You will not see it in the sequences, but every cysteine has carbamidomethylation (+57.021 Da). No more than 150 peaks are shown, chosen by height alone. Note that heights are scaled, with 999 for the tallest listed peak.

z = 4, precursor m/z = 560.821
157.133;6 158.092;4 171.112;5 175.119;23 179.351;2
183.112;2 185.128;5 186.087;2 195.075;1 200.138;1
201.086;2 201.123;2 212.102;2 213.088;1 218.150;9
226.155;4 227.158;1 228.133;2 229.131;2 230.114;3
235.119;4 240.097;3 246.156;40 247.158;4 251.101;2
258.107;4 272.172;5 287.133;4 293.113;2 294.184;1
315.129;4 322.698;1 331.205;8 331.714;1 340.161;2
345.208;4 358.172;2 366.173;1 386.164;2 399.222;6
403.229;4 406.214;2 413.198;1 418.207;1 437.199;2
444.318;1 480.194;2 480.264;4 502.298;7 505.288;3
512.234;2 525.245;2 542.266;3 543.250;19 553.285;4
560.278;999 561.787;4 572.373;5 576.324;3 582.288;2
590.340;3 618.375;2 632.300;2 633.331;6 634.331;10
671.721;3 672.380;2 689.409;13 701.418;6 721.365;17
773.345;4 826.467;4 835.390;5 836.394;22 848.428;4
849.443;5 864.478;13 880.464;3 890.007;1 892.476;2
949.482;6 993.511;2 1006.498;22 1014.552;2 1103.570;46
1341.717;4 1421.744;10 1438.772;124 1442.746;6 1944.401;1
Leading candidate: LAPHK(+43.01)VIPGNRPSNTLVVER
Confidence in the match: about even, 55%
Other candidates: (+43.01)-LAPHKVIPGNRPSNTLVVER, less likely, 30%
Positional isomers that this scan does not fully resolve.
Organism: Pseudomonas aeruginosa
Neutral mass: 2239.255 Da
Matched peaks (best match): 157.133 is a2, 158.092 is y1-NH3, 175.119 is y1, 185.128 is b2, 287.133 is y2-NH3, 345.208 is b6^2, 403.229 is y3, 480.264 is y13^3, 502.298 is y4, 505.288 is internal PHK(+43.01)V, 590.340 is b5, 618.375 is internal PHK(+43.01)VI, 672.380 is b6-NH3, 689.409 is b6, 1014.552 is y9, 1341.717 is y12, 1421.744 is y13-NH3, 1438.772 is y13

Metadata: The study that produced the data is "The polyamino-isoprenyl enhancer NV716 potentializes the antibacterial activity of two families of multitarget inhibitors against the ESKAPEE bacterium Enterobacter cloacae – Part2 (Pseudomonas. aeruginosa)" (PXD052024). Sample species: Pseudomonas aeruginosa BWHPSA046. Experimental condition: strain: PAO1; material: total cell lysate; extract: streptavidin enrichment of desthiobiotin-clicked proteins. Proteins were digested with trypsin. The measurements were made on Q Exactive Plus. The software merged each recognised isotope cluster into one peak at charge 1.